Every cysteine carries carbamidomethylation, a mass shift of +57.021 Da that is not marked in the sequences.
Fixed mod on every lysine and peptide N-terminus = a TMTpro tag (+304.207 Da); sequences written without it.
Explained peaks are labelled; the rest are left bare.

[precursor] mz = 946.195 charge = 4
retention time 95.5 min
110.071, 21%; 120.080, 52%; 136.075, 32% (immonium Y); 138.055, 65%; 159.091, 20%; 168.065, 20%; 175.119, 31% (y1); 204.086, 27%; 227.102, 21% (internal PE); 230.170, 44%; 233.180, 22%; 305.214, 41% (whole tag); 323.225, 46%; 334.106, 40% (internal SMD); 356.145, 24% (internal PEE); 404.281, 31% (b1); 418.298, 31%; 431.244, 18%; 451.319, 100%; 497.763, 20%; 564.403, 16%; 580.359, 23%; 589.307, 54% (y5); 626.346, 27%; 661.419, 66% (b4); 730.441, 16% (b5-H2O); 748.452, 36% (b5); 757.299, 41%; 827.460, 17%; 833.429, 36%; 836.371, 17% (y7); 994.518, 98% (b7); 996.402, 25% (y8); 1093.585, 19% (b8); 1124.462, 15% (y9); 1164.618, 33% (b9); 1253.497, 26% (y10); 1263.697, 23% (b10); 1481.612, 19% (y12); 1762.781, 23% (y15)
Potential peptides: {"VSGISMDVAVPEETGQDPALEVEQCSCPPGYR": 0.90}
Monoisotopic mass: 3780.7606 Da
Explained intensity: 52%
Backbone bonds with an ion: 15 of 31
Protein: Basement membrane-specific heparan sulfate proteoglycan core protein (HSPG2, P98160)
Protein positions: 1102-1133
Precursor neutral mass: 3780.751 Da
Order not fixed by the main ion series: S2-I4, M6-D7, P11-D17, P18-L20, E21-V22, S26-C27, P28-Y31

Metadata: The biological material was derived from Homo sapiens. The digest was prepared with trypsin. Fragment spectra were generated by HCD and measured on Orbitrap Exploris 480.